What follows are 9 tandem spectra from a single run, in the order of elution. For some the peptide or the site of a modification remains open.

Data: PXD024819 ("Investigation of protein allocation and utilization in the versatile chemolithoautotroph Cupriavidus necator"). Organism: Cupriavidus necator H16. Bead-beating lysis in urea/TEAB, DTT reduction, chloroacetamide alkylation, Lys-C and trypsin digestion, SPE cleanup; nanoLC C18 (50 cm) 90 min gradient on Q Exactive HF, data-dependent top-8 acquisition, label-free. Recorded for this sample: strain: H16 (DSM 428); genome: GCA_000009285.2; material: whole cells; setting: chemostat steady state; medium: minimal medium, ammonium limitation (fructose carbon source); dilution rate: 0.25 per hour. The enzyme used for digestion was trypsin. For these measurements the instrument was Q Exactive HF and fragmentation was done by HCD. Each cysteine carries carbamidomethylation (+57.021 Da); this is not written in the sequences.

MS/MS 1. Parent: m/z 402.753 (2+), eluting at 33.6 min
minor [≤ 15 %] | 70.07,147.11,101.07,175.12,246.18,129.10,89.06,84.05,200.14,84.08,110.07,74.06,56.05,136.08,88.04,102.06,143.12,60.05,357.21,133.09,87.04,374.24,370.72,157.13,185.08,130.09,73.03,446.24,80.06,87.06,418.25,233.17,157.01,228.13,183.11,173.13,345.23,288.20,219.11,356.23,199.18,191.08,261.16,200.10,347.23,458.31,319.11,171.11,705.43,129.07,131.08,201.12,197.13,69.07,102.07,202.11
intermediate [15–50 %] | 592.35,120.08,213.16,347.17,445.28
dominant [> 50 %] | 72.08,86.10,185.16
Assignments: V immonium (72.08), Q-NH3 immonium (84.05), K-NH3 immonium (84.08), L/I immonium (86.10), Q immonium (101.07), F immonium (120.08), y(1)-H2O (129.10), y(1)-NH3 (130.09), y(1) (147.11), a(2) (185.16), internal-AQ (200.10), internal-QV-CO (200.14), b(2) (213.16), internal-FA (219.11), internal-QV (228.13), internal-LF-CO (233.17), y(2) (246.18), internal-LF (261.16), internal-FAQ (347.17), y(3)-H2O (356.23), y(3)-NH3 (357.21), y(3) (374.24), y(4) (445.28), internal-FAQV (446.24), y(5) (592.35), y(6) (705.43)
Best hit: VLFAQVK (confidence 0.90)
Mods: none | Monoisotopic mass: 803.4905 Da

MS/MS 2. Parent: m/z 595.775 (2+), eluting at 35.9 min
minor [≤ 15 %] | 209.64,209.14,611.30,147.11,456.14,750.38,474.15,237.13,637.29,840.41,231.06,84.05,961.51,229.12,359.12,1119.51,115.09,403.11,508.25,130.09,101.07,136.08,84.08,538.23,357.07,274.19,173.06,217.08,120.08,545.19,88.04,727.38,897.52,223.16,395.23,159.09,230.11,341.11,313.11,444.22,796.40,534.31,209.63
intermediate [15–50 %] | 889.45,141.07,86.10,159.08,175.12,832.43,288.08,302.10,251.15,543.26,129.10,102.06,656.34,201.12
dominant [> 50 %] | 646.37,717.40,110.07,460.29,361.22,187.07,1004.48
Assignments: E-H2O immonium (84.05), L/I immonium (86.10), a(1) (88.04), E immonium (102.06), a(2) (159.08), y(1) (175.12), b(2) (187.07), b(3) (302.10), b(4)-H2O (341.11), b(4) (359.12), y(7) (832.43), y(8) (889.45), y(9) (1004.48)
Best hit: DADGCIEVVGR (confidence 0.40)
Probable second peptide in the scan: HLYEIASETQSEFTK (3+, m/z 594.96): y(1) (147.11), b(2) (251.15), y(3) (395.23), b(4) (543.26), y(5) (611.30), b(5) (656.34), b(6) (727.38), y(7) (840.41)

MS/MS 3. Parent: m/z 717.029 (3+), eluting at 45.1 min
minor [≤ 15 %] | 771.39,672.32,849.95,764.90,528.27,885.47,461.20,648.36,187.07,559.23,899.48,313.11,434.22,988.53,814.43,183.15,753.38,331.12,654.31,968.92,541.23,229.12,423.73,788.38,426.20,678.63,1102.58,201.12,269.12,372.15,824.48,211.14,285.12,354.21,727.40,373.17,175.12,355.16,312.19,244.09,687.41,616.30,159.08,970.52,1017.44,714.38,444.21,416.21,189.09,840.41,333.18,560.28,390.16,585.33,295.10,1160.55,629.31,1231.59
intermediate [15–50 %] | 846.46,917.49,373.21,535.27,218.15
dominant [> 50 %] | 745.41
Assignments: none
Best hit: unassigned

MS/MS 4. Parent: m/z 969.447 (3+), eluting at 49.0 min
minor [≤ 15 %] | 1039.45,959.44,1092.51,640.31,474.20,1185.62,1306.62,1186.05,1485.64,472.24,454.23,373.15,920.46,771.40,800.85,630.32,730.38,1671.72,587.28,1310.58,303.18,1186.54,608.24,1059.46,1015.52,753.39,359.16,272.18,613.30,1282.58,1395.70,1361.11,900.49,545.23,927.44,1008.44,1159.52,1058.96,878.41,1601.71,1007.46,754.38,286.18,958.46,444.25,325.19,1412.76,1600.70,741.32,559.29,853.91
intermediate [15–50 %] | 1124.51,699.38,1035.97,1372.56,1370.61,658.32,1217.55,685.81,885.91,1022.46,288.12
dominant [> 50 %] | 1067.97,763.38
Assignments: none
Best hit: no peptide assigned

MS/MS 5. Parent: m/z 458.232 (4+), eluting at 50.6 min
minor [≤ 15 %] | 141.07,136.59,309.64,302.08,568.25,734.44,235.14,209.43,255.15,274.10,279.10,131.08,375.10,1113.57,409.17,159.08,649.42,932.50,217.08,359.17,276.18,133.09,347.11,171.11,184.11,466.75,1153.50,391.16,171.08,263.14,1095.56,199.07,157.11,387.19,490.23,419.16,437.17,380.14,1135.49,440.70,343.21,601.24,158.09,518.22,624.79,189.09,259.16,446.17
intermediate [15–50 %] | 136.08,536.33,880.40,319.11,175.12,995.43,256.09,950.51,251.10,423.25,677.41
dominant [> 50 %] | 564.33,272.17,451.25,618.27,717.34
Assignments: none
Best hit: none found

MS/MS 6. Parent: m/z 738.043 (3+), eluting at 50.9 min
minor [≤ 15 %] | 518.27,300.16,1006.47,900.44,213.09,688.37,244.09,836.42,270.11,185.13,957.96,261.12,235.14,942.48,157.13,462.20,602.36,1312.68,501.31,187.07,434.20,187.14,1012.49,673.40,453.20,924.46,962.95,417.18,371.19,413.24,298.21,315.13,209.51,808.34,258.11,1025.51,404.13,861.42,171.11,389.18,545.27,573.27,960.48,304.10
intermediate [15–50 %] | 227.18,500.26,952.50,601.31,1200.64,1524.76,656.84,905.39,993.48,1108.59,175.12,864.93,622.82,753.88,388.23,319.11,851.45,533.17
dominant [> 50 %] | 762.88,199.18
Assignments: none
Best hit: not identified

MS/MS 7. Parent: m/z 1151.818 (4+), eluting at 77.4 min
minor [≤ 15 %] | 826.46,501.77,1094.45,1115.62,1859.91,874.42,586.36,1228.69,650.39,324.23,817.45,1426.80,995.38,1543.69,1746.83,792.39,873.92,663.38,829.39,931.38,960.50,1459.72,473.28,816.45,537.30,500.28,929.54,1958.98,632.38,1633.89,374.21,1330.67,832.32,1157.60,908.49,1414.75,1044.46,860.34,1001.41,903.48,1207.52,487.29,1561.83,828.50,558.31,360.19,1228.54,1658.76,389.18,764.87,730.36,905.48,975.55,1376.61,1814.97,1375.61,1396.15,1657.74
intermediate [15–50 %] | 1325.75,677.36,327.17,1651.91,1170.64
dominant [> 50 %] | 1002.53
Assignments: none
Best hit: no peptide assigned

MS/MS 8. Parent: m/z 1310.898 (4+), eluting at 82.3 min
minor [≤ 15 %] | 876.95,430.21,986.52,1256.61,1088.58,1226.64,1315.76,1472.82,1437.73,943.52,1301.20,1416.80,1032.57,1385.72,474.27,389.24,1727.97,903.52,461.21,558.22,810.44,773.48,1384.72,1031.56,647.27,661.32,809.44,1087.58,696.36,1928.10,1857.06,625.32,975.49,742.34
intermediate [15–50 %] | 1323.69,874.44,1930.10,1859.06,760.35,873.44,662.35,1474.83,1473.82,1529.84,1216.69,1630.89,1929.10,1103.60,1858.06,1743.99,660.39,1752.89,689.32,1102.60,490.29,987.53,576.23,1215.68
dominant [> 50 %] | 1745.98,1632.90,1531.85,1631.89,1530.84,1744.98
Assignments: none
Best hit: no confident match

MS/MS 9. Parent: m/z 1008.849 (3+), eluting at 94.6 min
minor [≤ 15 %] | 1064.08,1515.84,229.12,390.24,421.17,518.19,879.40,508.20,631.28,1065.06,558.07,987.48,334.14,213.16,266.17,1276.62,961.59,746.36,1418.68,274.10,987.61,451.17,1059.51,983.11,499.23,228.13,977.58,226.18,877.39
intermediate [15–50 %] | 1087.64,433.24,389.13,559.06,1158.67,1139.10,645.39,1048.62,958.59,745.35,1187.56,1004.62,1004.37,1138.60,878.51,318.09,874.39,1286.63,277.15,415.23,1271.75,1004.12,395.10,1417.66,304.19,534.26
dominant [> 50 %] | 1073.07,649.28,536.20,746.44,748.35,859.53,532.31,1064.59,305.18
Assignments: none
Best hit: unidentified